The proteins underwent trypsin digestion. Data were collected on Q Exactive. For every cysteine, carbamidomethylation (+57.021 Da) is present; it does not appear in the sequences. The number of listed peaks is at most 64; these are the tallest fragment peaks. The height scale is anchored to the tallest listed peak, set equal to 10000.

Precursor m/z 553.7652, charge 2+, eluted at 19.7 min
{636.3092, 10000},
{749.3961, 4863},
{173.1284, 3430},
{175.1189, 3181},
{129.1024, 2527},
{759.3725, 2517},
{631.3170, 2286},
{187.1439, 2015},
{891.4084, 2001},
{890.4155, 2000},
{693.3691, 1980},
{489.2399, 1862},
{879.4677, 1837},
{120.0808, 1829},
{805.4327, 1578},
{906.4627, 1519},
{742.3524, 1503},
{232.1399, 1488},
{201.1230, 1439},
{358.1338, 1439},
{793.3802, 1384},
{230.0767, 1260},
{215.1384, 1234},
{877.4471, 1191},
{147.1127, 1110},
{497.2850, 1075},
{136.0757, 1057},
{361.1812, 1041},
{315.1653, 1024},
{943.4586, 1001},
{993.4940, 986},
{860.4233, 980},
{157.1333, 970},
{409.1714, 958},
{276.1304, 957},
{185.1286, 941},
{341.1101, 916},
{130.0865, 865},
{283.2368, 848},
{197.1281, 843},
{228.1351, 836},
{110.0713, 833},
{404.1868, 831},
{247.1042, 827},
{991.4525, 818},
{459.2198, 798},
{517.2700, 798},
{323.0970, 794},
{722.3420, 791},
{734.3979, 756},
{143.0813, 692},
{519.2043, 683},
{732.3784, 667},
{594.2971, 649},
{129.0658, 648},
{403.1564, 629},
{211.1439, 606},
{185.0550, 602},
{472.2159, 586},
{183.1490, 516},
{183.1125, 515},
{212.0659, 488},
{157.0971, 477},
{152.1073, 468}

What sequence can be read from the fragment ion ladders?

Precursor record: m/z 553.7652 | charge 2+ | neutral mass 1105.516 Da.

y ladder (C-terminus first), start = water + proton (19.018):
y1 175.1189: +156.1011 = R
y2 232.1399: +57.0210 = G
y3 361.1812: +129.0413 = E
y4 489.2399: +128.0587 = Q
y5 636.3092: +147.0693 = F
y6 749.3961: +113.0869 = L/I
y7 877.4471: +128.0510 = Q
What is left from the last y ion to MH+: 229.08 = maybe D + N; order not shown

In the b series, reading runs from the N-terminus and begins at a proton (1.007):
b2 230.0767: +229.0694 = maybe D + N; order not shown
b3 358.1338: +128.0571 = Q

Putting the steps together: [gap 229.0694]QLFQEGR. This is not a full sequence. L = Leu or Ile.

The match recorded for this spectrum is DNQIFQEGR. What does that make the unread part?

DN weighs 229.070, for the gap of 229.0694.
Whole peptide: calculated 1105.515 Da, measured 1105.516.

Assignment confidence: confident
Annotated peaks: 120.0808 (F immonium) | 175.1189 (y1) | 212.0659 (b2-H2O) | 230.0767 (b2) | 232.1399 (y2) | 341.1101 (b3-NH3) | 358.1338 (b3) | 361.1812 (y3) | 472.2159 (y4-NH3) | 489.2399 (y4) | 636.3092 (y5) | 749.3961 (y6) | 860.4233 (y7-NH3) | 877.4471 (y7)